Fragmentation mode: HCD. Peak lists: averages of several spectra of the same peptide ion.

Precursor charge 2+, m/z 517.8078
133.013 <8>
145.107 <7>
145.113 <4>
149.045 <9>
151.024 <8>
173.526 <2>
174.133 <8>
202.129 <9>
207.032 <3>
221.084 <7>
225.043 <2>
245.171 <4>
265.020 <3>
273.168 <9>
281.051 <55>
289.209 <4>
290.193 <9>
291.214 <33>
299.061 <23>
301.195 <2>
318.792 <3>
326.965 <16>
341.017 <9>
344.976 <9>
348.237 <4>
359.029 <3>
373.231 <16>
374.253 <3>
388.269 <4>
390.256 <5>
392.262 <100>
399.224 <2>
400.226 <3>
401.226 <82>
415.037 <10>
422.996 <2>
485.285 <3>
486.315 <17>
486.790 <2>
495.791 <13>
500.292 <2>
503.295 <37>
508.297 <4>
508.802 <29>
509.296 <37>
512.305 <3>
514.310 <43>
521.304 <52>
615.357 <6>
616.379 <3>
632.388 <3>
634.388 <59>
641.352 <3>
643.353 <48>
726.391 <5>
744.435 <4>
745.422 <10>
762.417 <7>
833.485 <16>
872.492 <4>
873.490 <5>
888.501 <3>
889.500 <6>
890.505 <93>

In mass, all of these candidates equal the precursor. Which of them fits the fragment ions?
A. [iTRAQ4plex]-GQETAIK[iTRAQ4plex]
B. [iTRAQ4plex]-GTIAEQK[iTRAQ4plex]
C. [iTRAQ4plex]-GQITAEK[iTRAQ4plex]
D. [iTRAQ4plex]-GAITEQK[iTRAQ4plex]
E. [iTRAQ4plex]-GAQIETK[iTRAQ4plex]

Candidate E, [iTRAQ4plex]-GAQIETK[iTRAQ4plex]. b and y ions that find a matching peak: 3 for A, 3 for B, 4 for C, 5 for D and 10 for E.

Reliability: very strong, 99%
Peaks accounted for: y1 = 291.214 | y2 = 392.262 | y3 = 521.304 | y4 = 634.388 | y6 = 833.485 | b1 = 202.129 | b2 = 273.168 | b3 = 401.226 | b4 = 514.310 | b5 = 643.353 | y2-18 = 374.253 | y3-18 = 503.295 | y4-18 = 616.379 | y5-18 = 744.435 | y5-17 = 745.422 | b6-18 = 726.391 | a2 = 245.171 | a3 = 373.231 | a4 = 486.315 | a5 = 615.357 | parent-18^2 = 508.802 | parent-17^2 = 509.296 | whole tag = 145.107